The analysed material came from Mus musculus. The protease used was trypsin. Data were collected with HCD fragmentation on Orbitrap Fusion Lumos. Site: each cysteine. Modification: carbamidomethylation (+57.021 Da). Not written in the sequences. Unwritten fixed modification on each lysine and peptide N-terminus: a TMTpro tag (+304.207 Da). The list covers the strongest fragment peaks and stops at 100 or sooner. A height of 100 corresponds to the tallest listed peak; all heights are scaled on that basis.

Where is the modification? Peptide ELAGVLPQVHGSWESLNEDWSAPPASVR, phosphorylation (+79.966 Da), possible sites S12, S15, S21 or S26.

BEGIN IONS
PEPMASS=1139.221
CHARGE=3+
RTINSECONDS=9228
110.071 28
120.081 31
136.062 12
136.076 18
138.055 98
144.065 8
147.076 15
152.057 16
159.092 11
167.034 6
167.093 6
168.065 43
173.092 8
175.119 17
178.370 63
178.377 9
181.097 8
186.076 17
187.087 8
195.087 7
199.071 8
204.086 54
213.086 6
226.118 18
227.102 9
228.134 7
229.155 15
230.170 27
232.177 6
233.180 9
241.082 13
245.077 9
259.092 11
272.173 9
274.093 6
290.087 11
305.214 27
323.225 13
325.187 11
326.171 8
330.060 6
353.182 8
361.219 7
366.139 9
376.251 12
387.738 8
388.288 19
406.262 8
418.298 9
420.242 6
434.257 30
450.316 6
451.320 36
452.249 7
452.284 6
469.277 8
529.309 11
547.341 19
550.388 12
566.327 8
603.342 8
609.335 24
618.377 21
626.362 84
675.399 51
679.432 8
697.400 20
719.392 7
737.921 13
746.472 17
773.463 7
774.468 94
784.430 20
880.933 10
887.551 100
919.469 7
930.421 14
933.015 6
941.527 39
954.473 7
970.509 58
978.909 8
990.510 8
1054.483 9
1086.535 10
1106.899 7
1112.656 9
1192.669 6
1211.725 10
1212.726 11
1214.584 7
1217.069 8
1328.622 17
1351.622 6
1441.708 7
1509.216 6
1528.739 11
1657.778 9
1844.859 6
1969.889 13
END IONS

Compatible with y14 at 1528.739 and y15 at 1657.778: S12. Not compatible: S15. With the modification on S12 there is a fit to y8 at 784.430, y9 at 970.509 and y12 at 1328.622; with it on S21 there is not. With the modification on S12 there is a fit to y6 at 626.362, y7 at 697.400 and y9 at 970.509; with it on S26 there is not. The modification is placed on S12, which gives ELAGVLPQVHGS(+79.97)WESLNEDWSAPPASVR.

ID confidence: 99%
Fragment assignments:
ion	m/z
y1	175.119
y3	361.219
y5	529.309
y6	626.362
y7	697.400
y8	784.430
y9	970.509
y11	1214.584
y12	1328.622
y13	1441.708
y14	1528.739
y15	1657.778
b1	434.257
b2	547.341
b3	618.377
b4	675.399
b5	774.468
b6	887.551
b8	1112.656
b9	1211.725
y6-NH3	609.335
y18-H3PO4	1969.889
b12-H3PO4++	737.921
b21-NH3++	1351.622
a1	406.262
a5	746.472
HG-CO internal	167.093
HG internal	195.087
PQ internal	226.118
QV internal	228.134
ED internal	245.077
PQV internal	325.187
SAPP internal	353.182
PPASV internal	452.249
immonium H	110.071
immonium W	159.092
cleaved tag	305.214
b9 isotope	1212.726